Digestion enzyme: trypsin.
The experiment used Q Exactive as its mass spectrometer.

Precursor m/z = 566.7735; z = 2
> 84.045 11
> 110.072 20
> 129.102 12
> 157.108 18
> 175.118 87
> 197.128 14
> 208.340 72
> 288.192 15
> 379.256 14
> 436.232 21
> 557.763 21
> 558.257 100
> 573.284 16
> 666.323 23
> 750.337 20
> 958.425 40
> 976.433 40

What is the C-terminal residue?
Arginine, written R.

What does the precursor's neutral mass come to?
1131.532 Da, from (m/z − 1.00728) × 2.

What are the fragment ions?
E-H2O immonium = 84.05, y1-H2O = 157.11, y1 = 175.12, p-H2O^2 = 557.76, p-NH3^2 = 558.26, b6 = 666.32, y6 = 750.34, b8 = 958.43, y8 = 976.43

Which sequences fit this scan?
RPEGPEYER, probability 0.99

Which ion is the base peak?
It is p-NH3^2 at m/z 558.257: the whole peptide after loss of ammonia.

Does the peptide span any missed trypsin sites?
None.

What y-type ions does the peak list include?
y1, y6 and y8.

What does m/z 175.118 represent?
The signal at m/z 175.118 corresponds to y1, namely the last residue (R), charge 1+.